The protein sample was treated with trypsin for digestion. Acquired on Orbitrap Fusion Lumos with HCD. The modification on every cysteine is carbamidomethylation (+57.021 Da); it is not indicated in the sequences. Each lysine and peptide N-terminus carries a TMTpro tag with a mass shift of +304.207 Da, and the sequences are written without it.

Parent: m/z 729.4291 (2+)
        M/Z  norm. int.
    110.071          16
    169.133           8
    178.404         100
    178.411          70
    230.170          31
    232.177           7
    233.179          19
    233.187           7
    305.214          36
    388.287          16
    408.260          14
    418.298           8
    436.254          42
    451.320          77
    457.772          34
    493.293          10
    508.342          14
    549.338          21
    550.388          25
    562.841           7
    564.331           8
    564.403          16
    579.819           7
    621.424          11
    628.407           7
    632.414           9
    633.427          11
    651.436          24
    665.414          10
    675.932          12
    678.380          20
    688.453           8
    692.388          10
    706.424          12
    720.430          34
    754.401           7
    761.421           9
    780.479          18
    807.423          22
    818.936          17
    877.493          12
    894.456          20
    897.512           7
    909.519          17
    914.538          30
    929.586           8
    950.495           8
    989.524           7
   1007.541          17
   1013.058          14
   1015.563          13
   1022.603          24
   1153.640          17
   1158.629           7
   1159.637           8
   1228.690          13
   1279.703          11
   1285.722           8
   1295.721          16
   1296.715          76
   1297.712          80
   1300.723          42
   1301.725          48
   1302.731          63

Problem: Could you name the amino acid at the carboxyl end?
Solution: Lysine [K].

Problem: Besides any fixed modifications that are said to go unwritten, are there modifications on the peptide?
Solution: None to report.

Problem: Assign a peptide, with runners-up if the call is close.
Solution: MIEESLK - 99%

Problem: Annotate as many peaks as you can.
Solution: intact tag 305.214, a1 408.260, b1 436.254, y1 451.320, b2 549.338, y2 564.403, y3-H2O 633.427, y3 651.436, b3 678.380, precursor-H2O(2+) 720.430, y4 780.479, b4 807.423, b5 894.456, y5 909.519, b6-H2O 989.524, b6 1007.541, y6 1022.603
Looks chimeric with: ALRPGDLPPSPDDVK/3 at m/z 729.09, with y2 550.388, y3 665.414, y5 877.493, b6 914.538, y8 1158.629